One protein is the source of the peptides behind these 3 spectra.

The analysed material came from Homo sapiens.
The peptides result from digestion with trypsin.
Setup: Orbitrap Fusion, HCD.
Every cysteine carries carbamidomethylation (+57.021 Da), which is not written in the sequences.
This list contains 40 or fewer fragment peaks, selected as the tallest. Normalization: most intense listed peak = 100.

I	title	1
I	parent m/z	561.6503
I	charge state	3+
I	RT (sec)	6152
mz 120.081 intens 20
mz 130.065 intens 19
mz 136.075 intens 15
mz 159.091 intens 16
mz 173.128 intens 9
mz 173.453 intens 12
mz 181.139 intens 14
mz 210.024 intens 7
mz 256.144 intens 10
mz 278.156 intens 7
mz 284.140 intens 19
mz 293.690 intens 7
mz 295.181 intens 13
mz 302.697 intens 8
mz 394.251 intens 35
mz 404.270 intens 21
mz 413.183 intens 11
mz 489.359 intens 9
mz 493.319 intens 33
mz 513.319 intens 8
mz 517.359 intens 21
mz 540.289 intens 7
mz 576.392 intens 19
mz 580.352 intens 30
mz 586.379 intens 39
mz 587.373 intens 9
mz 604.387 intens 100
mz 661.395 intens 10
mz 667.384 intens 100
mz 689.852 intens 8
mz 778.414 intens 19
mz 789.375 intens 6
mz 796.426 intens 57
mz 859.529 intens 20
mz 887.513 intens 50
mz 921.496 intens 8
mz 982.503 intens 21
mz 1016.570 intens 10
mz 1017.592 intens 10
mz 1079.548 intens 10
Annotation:
181.14 → y1+
295.18 → y2+
394.25 → y3+
493.32 → y4+
580.35 → y5+
667.38 → y6+
796.43 → y7+
982.50 → y8+
1079.55 → y9+
540.29 → y9++
404.27 → b3+
517.36 → b4+
604.39 → b5+
302.70 → b5++
887.51 → b7+
1016.57 → b8+
278.16 → y2-NH3+
778.41 → y7-H2O+
586.38 → b5-H2O+
293.69 → b5-H2O++
489.36 → a4+
576.39 → a5+
859.53 → a7+
256.14 → internal PW-CO
284.14 → internal PW
413.18 → internal PWE
159.09 → W immonium
Possible peptides:
  R[Label:13C(6)]LQLSPWESSVVNR[Label:13C(6)] - 99%

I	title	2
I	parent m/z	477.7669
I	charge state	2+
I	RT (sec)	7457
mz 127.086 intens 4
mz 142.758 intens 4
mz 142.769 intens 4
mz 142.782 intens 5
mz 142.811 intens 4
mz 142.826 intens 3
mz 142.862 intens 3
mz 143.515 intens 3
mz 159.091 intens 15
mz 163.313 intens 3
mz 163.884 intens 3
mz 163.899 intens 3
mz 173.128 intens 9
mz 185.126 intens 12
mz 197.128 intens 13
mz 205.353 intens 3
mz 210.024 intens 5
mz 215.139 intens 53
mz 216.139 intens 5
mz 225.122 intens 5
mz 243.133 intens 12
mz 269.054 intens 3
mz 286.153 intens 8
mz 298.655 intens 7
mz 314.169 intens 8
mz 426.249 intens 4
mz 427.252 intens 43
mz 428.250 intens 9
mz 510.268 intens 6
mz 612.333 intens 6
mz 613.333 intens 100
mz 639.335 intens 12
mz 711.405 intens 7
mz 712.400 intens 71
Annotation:
185.13 → y1+
314.17 → y2+
427.25 → y3+
613.33 → y4+
712.40 → y5+
243.13 → b2+
298.66 → y4-NH3++
225.12 → b2-H2O+
510.27 → b4-H2O+
215.14 → a2+
286.15 → internal VW
159.09 → W immonium
Possible peptides:
  EIVWLER[Label:13C(6)15N(4)] - 99%

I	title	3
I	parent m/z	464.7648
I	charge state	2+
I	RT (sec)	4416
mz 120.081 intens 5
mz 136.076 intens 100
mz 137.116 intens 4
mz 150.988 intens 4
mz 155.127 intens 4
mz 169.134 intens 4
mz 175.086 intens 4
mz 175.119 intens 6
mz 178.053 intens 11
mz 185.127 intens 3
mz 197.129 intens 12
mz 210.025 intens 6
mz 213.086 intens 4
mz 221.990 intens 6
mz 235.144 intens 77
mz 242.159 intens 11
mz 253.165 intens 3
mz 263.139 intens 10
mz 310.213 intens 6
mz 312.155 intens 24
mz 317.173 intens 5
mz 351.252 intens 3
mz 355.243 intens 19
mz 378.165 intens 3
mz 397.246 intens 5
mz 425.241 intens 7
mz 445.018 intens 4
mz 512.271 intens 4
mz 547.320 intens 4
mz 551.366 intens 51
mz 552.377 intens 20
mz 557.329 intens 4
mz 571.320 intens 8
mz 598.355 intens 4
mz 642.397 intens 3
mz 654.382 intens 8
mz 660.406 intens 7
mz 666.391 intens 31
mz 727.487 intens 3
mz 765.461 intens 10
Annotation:
155.13 → y1+
242.16 → y2+
355.24 → y3+
551.37 → y5+
666.39 → y6+
765.46 → y7+
263.14 → b2+
378.17 → b3+
137.12 → y1-H2O+
235.14 → a2+
169.13 → internal PV-CO
197.13 → internal PV
213.09 → internal DP
310.21 → internal PVI
312.16 → internal VDP
397.25 → internal PVIS
425.24 → internal DPVI
136.08 → Y immonium
Possible peptides:
  YVDPVISK[Label:13C(6)15N(2)] - 99%

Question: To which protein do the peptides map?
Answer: Ensconsin (MAP7, Q14244).

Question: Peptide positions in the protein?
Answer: EIVWLER (85-91), YVDPVISK (190-197), RLQLSPWESSVVNR (215-228).

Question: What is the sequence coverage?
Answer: Coverage 4% (29/749 residues).